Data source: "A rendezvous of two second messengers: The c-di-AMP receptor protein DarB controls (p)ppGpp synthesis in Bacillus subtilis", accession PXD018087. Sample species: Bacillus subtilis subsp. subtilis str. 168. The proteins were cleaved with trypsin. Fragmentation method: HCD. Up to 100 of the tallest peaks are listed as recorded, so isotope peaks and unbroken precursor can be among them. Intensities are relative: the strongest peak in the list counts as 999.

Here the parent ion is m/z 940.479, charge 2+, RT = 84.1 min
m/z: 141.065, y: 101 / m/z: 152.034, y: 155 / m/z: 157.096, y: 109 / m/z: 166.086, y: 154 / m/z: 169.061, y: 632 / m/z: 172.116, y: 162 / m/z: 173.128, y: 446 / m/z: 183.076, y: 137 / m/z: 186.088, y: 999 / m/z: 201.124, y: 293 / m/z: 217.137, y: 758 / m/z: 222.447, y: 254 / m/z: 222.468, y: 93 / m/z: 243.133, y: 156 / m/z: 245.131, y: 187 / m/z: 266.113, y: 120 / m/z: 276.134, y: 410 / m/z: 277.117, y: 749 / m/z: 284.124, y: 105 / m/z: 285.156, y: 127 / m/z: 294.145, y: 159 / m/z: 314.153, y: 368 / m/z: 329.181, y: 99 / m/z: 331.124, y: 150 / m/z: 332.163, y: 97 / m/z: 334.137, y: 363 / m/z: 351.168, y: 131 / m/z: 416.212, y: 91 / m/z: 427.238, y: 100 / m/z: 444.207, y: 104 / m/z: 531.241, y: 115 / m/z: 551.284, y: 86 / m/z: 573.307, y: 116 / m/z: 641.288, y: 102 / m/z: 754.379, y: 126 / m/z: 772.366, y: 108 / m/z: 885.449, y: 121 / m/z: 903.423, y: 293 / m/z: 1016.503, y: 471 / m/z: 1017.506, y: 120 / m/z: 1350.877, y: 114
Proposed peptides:
1) MISLQSDQLLEATVGQF	0.99
Mods: none; Molecular formula: C82H134N20O28S; Calculated monoisotopic mass: 1878.9397 Da; Matched intensity: 74%; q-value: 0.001; Protein: Cyclic di-AMP receptor B (darB, O31698); Observed mass: 1878.943 Da; Specificity: one end was not made by the enzyme
Ion assignments: 157.096 int. VG | 166.086 y1+ | 173.128 int. IS-CO | 186.088 int. GQ | 201.124 int. IS | 217.137 a2+ | 243.133 int. LE | 245.131 b2+ | 276.134 y2-H2O+ | 277.117 y2-NH3+ | 285.156 int. VGQ | 294.145 y2+ | 314.153 b3-H2O+ | 329.181 int. SLQ | 331.124 int. QSD | 332.163 b3+ | 334.137 y3-NH3+ | 351.168 y3+ | 416.212 int. SLQS | 427.238 b4-H2O+ | 444.207 int. LQSD | 551.284 y5+ | 573.307 b5+ | 903.423 b8+ | 1016.503 b9+ | 1017.506 b9+ 13C